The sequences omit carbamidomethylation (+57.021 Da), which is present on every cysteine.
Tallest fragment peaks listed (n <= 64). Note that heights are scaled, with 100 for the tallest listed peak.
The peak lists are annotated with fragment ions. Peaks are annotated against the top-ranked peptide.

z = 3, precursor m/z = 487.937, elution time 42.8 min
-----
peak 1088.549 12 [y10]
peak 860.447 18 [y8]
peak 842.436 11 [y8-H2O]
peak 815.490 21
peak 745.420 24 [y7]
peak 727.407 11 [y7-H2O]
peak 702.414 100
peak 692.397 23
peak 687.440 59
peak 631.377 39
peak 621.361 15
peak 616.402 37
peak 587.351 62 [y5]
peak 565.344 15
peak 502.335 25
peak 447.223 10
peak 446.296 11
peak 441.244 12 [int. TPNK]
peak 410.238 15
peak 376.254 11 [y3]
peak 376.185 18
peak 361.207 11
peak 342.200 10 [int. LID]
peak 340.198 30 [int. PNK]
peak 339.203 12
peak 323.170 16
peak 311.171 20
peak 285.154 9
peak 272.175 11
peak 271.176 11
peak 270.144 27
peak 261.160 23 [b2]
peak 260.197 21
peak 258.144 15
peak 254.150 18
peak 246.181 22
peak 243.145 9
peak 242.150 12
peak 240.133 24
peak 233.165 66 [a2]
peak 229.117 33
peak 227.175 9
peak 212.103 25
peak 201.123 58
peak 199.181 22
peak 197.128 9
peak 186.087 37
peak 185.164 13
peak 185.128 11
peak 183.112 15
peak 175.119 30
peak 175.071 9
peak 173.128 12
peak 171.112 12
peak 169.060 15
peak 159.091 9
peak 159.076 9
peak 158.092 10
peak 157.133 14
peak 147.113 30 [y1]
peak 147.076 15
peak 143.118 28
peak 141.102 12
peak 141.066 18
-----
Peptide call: FLIDLDGTPNKTK
Confidence: 99%
Also possible: none close
Modifications: none; Elemental formula: C66H108N16O21; Cleavages seen: 7 of 12; Protein: Enolase (MMYC01_204193, A0A175W3F4); Organism: Madurella mycetomatis

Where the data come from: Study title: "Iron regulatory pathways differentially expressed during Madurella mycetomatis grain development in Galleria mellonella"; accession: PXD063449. Organism of origin: Madurella mycetomatis. Sample details: strain: MM55; material: mycelia; treatment: iron limitation; time: 7 days; medium: iron-deplete yeast nitrogen base with glucose and glutamine, pH 6.5; extract: SDS lysate, FASP tryptic digest. Digested with trypsin. How were the spectra acquired? On Q Exactive, using HCD.